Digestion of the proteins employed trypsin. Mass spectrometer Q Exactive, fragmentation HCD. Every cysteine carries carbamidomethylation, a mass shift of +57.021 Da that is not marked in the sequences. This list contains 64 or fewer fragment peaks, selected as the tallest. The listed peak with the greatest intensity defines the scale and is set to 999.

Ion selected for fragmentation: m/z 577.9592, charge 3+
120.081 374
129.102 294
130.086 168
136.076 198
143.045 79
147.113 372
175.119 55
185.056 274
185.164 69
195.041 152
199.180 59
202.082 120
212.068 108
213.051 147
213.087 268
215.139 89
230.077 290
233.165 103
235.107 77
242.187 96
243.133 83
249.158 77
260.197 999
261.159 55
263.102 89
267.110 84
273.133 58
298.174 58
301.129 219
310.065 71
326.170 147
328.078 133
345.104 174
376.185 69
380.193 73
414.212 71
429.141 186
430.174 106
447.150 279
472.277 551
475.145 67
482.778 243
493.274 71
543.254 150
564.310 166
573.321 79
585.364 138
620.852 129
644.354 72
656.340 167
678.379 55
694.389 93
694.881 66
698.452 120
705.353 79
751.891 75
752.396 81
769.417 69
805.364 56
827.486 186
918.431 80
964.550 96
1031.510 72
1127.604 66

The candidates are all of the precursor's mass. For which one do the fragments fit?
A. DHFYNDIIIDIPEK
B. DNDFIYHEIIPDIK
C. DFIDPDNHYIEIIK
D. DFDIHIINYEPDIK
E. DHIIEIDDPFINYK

Pick B, DNDFIYHEIIPDIK.

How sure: 99%
Fragment matches: y1 147.113; y2 260.197; y4 472.277; y5 585.364; y6 698.452; y7 827.486; y8 964.550; y8++ 482.778; y9 1127.604; y9++ 564.310; y10++ 620.852; y11++ 694.389; y12++ 751.891; b2 230.077; b3 345.104; y1-H2O 129.102; y1-NH3 130.086; y2-H2O 242.187; b2-H2O 212.068; b2-NH3 213.051; b3-NH3 328.078; b4-NH3 475.145; a2 202.082; int PD 213.087; int EI-CO 215.139; int FI-CO 233.165; int DF-CO 235.107; int EI 243.133; int FI 261.159; int DF 263.102; int HE 267.110; int YH-CO 273.133; int YH 301.129; int IPD 326.170; int DFI 376.185; int HEI 380.193; int IYH 414.212; int YHE 430.174; int HEII 493.274; int IYHE 543.254; F immonium 120.081; Y immonium 136.076; y12++ 13C 752.396